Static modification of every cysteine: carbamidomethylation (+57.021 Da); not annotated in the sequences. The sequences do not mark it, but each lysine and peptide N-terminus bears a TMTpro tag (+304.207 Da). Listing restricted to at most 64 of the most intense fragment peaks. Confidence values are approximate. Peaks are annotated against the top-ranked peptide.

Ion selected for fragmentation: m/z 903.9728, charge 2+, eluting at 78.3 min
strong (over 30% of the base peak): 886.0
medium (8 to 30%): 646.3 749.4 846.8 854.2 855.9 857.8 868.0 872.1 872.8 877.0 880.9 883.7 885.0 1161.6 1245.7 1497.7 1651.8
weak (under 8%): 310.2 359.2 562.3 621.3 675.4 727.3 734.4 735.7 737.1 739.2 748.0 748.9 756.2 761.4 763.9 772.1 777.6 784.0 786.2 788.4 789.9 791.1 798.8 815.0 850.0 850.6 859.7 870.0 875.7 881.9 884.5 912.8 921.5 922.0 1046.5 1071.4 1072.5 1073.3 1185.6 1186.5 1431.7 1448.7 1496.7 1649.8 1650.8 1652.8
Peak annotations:
- 359.2: y3+ +IAR
- 646.3: y6+ +TAD
- 761.4: y7+ +D
- 1245.7: y11+
- 1431.7: y13+ +AD
- 562.3: b3+ +AAD
- 675.4: b4+ +L
- 788.4: b5+ +L
- 1046.5: b7+ +EE
- 1161.6: b8+ +D
- 1448.7: b11+ +TAD
Leading candidate: AADLLEEDTADIAR
Probability: 90%
Modified residues: only the fixed ones
Monoisotopic mass: 1805.9332 Da
Precursor error: -1.2 ppm
Matched intensity: 13%
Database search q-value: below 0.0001
Organism: Streptomyces formicae
Measured neutral mass: 1805.931 Da

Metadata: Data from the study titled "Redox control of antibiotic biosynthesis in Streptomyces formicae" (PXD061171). Biological source: Streptomyces formicae. Sample details: material: whole-cell biomass; medium: SFM agar; time: 5 days growth. Protease used: trypsin. Fragmentation was carried out by CID, with Orbitrap Eclipse as the instrument. MS2 resolution: low (0.5 m/z tolerance).